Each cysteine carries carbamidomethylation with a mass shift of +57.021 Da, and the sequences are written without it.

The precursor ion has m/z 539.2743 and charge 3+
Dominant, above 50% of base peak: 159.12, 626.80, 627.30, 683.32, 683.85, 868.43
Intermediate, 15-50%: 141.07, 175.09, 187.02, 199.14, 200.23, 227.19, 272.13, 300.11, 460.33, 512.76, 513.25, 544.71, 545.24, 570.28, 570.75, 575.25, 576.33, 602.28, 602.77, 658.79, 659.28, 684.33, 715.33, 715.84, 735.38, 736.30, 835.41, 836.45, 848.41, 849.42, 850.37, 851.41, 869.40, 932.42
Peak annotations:
* 175.09 = y1
* 227.19 = y3^2+
* 835.41 = y6
* 932.42 = y7
* 544.71 = y8^2+
* 602.28 = y9^2+
* 658.79 = y10^2+
* 715.84 = y11^2+
* 187.02 = b2
* 300.11 = b3
* 272.13 = a3
* 159.12 = immonium W
Best match: GELLDRPPVWM[Oxidation]MR
Probability correct: 0.60
Other contenders: GELLDRPPVWMM[Oxidation]R [0.40]
Species: Trichodesmium erythraeum

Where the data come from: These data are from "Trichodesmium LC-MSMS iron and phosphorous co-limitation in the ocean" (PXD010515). The sample material stems from Trichodesmium erythraeum IMS101. Sample conditions: strain: IMS101. The digestion used trypsin. Measured on Orbitrap Fusion. Low-resolution MS/MS; allow 0.5 m/z on fragment masses.